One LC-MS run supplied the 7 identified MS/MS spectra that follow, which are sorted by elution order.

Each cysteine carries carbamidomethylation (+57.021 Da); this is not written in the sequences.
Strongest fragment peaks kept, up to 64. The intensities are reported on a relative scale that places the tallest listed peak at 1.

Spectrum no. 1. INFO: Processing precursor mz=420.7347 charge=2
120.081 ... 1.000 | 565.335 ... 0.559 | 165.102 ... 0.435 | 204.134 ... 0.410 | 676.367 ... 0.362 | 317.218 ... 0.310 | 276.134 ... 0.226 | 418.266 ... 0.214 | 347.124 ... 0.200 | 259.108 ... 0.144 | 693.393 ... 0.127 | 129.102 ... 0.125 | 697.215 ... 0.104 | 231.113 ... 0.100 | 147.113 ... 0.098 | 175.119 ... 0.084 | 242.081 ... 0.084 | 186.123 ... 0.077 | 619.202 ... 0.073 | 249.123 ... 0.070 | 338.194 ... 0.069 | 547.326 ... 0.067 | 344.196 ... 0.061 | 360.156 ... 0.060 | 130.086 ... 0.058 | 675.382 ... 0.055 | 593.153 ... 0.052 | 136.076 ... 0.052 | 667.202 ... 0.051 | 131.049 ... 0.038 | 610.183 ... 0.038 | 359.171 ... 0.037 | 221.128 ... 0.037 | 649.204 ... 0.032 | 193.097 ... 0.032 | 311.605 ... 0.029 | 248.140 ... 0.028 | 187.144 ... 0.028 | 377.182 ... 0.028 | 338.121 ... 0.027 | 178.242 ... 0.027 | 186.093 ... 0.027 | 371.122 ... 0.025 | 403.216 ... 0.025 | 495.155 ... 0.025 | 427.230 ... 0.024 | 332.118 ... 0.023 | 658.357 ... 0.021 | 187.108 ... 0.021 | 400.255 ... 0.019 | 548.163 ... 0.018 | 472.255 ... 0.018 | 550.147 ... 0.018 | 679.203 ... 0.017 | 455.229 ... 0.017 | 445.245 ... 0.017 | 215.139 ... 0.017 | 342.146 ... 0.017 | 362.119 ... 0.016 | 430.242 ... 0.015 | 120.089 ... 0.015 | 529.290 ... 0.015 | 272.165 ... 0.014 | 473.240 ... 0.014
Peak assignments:
| m/z | ion |
|---|---|
| 147.113 | y1 |
| 204.134 | y2 |
| 317.218 | y3 |
| 418.266 | y4 |
| 565.335 | y5 |
| 693.393 | y6 |
| 276.134 | b2 |
| 129.102 | y1-H2O |
| 130.086 | y1-NH3 |
| 186.123 | y2-H2O |
| 187.108 | y2-NH3 |
| 400.255 | y4-H2O |
| 547.326 | y5-H2O |
| 675.382 | y6-H2O |
| 676.367 | y6-NH3 |
| 338.194 | y6-H2O++ |
| 259.108 | b2-NH3 |
| 248.140 | a2 |
| 187.144 | int(TL-CO) |
| 215.139 | int(TL) |
| 221.128 | int(FT-CO) |
| 231.113 | int(FT-H2O) |
| 249.123 | int(FT) |
| 359.171 | int(QFT-H2O) |
| 377.182 | int(QFT) |
| 120.081 | imm F |
Proposed peptide: FQFTLGK
Est. probability: 0.99

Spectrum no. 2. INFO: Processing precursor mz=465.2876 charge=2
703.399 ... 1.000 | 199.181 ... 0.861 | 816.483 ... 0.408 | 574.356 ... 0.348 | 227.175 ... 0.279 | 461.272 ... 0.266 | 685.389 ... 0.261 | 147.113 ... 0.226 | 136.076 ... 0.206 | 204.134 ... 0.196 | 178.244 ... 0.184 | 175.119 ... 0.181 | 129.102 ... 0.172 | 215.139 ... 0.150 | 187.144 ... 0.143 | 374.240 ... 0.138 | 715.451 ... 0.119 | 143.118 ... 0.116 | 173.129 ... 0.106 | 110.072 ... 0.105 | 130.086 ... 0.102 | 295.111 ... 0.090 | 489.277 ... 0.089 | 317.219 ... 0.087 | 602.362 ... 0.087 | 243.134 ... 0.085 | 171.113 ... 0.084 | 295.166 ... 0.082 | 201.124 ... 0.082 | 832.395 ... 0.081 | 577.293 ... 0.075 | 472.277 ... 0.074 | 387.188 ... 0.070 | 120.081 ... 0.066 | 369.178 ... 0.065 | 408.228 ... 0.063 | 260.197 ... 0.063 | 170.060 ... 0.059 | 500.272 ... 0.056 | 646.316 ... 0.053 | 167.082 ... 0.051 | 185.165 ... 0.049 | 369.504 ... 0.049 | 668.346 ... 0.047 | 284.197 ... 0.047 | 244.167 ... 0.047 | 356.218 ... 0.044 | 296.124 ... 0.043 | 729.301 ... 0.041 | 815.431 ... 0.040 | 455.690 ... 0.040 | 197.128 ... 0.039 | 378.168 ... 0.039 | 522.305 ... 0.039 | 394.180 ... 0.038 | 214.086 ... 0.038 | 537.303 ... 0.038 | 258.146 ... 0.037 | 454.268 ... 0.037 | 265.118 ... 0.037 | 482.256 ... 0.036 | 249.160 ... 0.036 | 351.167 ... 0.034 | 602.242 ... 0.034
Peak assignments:
| m/z | ion |
|---|---|
| 147.113 | y1 |
| 204.134 | y2 |
| 317.219 | y3 |
| 374.240 | y4 |
| 461.272 | y5 |
| 574.356 | y6 |
| 703.399 | y7 |
| 816.483 | y8 |
| 227.175 | b2 |
| 356.218 | b3 |
| 129.102 | y1-H2O |
| 130.086 | y1-NH3 |
| 685.389 | y7-H2O |
| 199.181 | a2 |
| 143.118 | int(GL-CO) |
| 171.113 | int(GL) |
| 173.129 | int(LS-CO) |
| 201.124 | int(LS) |
| 215.139 | int(LE-CO) |
| 243.134 | int(LE) |
| 258.146 | int(LSG) |
| 387.188 | int(ELSG) |
Proposed peptide: LLELSGLGK
Est. probability: 0.99

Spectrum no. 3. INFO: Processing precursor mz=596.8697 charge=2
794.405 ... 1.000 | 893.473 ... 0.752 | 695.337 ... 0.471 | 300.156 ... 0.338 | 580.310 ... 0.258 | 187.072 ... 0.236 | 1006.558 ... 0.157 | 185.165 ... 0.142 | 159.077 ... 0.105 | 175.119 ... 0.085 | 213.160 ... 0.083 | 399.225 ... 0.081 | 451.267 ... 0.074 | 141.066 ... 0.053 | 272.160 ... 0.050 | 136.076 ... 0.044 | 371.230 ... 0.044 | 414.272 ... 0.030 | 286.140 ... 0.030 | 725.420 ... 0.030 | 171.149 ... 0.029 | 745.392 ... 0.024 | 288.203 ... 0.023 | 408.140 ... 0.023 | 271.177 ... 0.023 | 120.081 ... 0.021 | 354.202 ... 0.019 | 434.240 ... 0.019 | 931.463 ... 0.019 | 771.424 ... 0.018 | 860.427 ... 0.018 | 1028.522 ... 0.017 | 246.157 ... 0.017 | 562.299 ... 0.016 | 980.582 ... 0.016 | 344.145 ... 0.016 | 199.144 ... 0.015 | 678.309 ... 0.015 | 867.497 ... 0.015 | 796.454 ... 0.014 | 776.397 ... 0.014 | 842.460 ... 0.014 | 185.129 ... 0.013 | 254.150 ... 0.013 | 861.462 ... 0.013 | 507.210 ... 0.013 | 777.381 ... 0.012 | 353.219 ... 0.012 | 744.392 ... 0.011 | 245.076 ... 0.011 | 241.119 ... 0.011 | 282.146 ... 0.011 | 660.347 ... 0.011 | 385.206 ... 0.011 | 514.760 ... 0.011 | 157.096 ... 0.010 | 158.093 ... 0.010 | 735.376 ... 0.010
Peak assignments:
| m/z | ion |
|---|---|
| 414.272 | y4 |
| 725.420 | y7 |
| 796.454 | y8 |
| 867.497 | y9 |
| 980.582 | y10 |
| 213.160 | b2 |
| 185.165 | a2 |
Proposed peptide: LVLAAPDVPIGK
Est. probability: 0.90
Further peaks fit a co-eluting peptide: GEIVVDEYLR [z=2] - y1 175.119, b2 187.072, y2 288.203, b3 300.156, b4 399.225, y3 451.267, y4 580.310, y5 695.337, y6 794.405, y7 893.473, y8 1006.558

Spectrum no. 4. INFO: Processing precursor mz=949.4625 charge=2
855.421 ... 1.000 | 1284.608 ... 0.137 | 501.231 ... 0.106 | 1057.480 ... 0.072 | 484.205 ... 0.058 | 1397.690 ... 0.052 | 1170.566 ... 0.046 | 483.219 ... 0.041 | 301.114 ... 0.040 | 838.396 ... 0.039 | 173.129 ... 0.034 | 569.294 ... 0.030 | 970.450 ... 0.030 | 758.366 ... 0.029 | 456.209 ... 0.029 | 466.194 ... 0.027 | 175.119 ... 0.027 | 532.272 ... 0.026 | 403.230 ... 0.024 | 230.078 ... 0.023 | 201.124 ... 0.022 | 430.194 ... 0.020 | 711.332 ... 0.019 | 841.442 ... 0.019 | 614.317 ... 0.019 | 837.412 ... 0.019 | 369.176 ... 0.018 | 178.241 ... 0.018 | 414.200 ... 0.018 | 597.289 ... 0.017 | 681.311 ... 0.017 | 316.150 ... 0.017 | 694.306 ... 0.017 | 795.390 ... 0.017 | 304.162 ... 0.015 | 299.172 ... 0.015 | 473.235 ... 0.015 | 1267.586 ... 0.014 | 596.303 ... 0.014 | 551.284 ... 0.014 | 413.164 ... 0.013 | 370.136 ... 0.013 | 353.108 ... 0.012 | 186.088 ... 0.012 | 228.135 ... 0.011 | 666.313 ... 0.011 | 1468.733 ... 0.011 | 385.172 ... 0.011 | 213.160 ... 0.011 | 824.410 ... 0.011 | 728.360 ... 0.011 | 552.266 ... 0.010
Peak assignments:
| m/z | ion |
|---|---|
| 175.119 | y1 |
| 304.162 | y2 |
| 403.230 | y3 |
| 532.272 | y4 |
| 758.366 | y6 |
| 855.421 | y7 |
| 970.450 | y8 |
| 1057.480 | y9 |
| 1170.566 | y10 |
| 1284.608 | y11 |
| 1397.690 | y12 |
| 1468.733 | y13 |
| 201.124 | b2 |
| 316.150 | b3 |
| 430.194 | b4 |
| 501.231 | b5 |
| 614.317 | b6 |
| 728.360 | b7 |
| 841.442 | b8 |
| 837.412 | y7-H2O |
| 838.396 | y7-NH3 |
| 1267.586 | y11-NH3 |
| 413.164 | b4-NH3 |
| 483.219 | b5-H2O |
| 484.205 | b5-NH3 |
| 596.303 | b6-H2O |
| 597.289 | b6-NH3 |
| 711.332 | b7-NH3 |
| 824.410 | b8-NH3 |
| 173.129 | a2 |
| 473.235 | a5 |
| 186.088 | int(NA) |
| 228.135 | int(IN) |
| 230.078 | int(DN) |
| 299.172 | int(NAI) |
| 301.114 | int(DNA) |
| 414.200 | int(LDNA) |
| 552.266 | int(PPEEV) |
| 681.311 | int(PPEEVE) |
Proposed peptide: SLDNAINLSDPPEEVER
Est. probability: 0.99

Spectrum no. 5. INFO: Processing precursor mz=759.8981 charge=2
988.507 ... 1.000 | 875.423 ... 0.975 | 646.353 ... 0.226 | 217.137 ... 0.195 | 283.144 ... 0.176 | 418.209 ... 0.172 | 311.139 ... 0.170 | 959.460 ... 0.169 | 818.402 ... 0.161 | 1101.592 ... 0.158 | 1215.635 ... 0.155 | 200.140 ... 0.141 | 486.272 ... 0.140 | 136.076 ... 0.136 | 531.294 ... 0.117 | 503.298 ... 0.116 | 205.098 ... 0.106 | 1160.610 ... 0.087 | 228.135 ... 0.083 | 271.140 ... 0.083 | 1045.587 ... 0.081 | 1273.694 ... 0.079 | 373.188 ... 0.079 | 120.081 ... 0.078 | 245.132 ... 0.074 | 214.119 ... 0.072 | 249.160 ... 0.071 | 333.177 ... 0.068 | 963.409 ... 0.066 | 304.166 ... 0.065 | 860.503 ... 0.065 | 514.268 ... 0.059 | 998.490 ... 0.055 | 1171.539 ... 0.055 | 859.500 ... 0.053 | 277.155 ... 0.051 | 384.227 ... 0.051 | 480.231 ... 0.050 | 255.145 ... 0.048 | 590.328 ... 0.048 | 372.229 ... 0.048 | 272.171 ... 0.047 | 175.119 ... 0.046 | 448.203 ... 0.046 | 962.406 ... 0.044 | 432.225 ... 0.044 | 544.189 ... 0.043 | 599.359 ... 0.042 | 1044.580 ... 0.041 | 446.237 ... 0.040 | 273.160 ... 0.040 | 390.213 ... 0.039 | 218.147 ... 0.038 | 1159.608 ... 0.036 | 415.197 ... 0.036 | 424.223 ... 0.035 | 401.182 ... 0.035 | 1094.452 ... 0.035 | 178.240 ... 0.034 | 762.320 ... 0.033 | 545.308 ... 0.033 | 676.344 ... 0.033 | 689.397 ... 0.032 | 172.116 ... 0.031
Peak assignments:
| m/z | ion |
|---|---|
| 175.119 | y1 |
| 272.171 | y2 |
| 446.237 | y4 |
| 545.308 | y5 |
| 646.353 | y6 |
| 818.402 | y8 |
| 875.423 | y9 |
| 988.507 | y10 |
| 1101.592 | y11 |
| 1215.635 | y12 |
| 205.098 | b2 |
| 304.166 | b3 |
| 418.209 | b4 |
| 531.294 | b5 |
| 255.145 | y2-NH3 |
| 401.182 | b4-NH3 |
| 514.268 | b5-NH3 |
| 503.298 | a5 |
| 200.140 | int(NI-CO) |
| 214.119 | int(VN) |
| 228.135 | int(NI) |
| 271.140 | int(GVN) |
| 384.227 | int(GVNI) |
| 120.081 | imm F |
Proposed peptide: FGVNIIGGDTVSSPR
Est. probability: 0.99
Further peaks fit a co-eluting peptide: MILDGQVAVVTGASR [z=2] - b2 245.132, y4 390.213, y6 590.328, y7 689.397, y9 859.500, y11 1044.580, y12 1159.608

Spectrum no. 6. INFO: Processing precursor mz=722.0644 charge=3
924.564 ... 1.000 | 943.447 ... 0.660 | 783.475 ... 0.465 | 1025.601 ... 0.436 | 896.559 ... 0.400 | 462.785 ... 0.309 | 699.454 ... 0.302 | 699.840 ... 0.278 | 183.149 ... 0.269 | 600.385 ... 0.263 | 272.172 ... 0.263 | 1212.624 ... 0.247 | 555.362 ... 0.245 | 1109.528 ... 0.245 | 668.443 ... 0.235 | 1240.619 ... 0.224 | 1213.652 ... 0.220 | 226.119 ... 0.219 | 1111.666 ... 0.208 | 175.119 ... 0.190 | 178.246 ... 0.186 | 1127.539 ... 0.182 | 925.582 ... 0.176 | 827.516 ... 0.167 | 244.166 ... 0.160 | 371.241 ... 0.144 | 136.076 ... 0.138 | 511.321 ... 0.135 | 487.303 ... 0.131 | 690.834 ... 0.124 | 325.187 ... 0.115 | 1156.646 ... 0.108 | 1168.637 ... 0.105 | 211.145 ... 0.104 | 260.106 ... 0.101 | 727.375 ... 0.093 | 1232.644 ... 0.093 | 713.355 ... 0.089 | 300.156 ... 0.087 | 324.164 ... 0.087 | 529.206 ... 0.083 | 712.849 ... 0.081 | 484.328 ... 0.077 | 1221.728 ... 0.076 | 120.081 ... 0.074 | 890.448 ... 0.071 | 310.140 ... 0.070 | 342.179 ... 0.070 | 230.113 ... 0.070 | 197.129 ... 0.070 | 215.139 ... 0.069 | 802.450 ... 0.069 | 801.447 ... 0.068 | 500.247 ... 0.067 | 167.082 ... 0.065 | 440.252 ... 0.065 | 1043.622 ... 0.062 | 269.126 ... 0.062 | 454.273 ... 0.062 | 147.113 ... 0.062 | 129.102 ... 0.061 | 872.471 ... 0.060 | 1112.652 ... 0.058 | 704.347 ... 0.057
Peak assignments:
| m/z | ion |
|---|---|
| 175.119 | y1 |
| 487.303 | y4 |
| 600.385 | y5 |
| 699.454 | y6 |
| 827.516 | y7 |
| 924.564 | y8 |
| 462.785 | y8++ |
| 1221.728 | y11 |
| 500.247 | b4 |
| 727.375 | b6 |
| 943.447 | b8 |
| 1127.539 | b10 |
| 1240.619 | b11 |
| 454.273 | y8-NH3++ |
| 1109.528 | b10-H2O |
| 1212.624 | a11 |
| 325.187 | int(PQV) |
Proposed peptide: IRDDLNTDPSLPQVIAQIR
Est. probability: 0.99
Further peaks fit a co-eluting peptide: AGTGMEIDIALVPR [z=2] - b3 230.113, y2 272.172, y3 371.241, y4 484.328, y5 555.362, y6 668.443, y7 783.475, y8 896.559, y9 1025.601, y10 1156.646

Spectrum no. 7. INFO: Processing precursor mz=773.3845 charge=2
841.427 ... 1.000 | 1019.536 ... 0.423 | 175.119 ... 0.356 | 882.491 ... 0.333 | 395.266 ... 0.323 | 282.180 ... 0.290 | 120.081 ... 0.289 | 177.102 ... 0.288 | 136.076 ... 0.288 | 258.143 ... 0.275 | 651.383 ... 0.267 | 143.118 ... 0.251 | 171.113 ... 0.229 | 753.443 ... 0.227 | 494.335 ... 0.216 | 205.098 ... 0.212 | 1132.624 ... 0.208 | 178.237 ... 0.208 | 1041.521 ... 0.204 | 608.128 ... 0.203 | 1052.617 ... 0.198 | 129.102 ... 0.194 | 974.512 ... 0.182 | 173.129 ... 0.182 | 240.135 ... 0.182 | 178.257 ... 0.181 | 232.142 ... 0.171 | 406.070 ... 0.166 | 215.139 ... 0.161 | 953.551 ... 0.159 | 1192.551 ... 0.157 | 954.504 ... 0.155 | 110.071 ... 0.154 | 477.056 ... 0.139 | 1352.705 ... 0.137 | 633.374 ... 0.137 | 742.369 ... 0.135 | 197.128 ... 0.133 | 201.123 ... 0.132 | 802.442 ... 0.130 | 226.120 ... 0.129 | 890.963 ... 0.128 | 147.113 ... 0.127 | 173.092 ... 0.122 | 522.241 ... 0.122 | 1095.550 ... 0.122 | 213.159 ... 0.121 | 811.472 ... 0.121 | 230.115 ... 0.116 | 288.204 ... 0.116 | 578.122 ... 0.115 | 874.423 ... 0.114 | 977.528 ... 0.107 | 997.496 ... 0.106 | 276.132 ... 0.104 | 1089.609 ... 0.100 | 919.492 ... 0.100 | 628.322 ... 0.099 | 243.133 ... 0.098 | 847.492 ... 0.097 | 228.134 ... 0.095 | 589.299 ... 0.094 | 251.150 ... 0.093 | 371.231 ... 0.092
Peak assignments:
| m/z | ion |
|---|---|
| 147.113 | y1 |
| 841.427 | y7 |
| 954.504 | y8 |
| 1041.521 | y9 |
| 205.098 | b2 |
| 276.132 | b3 |
| 129.102 | y1-H2O |
| 258.143 | y2-H2O |
| 977.528 | y9-CH4SO |
| 177.102 | a2 |
| 120.081 | imm F |
| 136.076 | imm Y |
Proposed peptide: GFATQSLAM[Oxidation]YLAEK
Est. probability: 0.90

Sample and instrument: The sample was taken from Moorella thermoacetica ATCC 39073. Recorded for this sample: strain: ATCC 39073. Protease for the digest: trypsin. The peptide ions were fragmented by HCD; the mass spectrometer was Orbitrap Fusion Lumos.